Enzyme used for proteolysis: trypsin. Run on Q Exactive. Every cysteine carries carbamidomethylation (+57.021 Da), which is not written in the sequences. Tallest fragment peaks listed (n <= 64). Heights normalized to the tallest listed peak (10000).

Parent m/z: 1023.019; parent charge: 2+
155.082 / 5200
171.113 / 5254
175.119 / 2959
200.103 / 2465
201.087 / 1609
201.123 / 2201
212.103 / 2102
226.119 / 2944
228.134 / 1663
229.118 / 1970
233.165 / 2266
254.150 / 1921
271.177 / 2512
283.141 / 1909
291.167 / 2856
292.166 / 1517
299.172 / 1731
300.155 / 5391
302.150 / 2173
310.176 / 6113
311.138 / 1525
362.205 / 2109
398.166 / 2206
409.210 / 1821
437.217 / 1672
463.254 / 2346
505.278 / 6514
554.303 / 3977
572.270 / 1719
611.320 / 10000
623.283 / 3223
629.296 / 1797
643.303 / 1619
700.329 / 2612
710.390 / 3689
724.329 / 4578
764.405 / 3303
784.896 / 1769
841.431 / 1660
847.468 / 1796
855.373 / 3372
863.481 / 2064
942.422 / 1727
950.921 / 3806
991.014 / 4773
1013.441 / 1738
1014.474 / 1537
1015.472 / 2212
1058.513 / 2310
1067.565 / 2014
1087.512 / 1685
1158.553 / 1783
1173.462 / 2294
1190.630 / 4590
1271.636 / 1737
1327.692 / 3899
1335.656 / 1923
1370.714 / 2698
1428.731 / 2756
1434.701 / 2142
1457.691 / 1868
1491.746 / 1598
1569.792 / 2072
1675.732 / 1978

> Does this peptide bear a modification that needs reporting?
Yes. To report: oxidation on M6.

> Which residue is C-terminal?
It is lysine (K).

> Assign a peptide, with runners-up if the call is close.
GLEIGM(ox)THGYFLVGPFYK
Probability: 0.99

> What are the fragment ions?
171.113: b2
254.150: internal-VGP
292.166: y2-H2O
300.155: b3
302.150: internal-GPF
310.176: y2
554.303: y4
611.320: y5
700.329: b7-H2O
710.390: y6
991.014: precursor-CH4SO++
1158.553: b11-CH4SO
1190.630: y10
1327.692: y11
1335.656: b12
1370.714: b13-CH4SO
1428.731: y12
1434.701: b13
1491.746: b14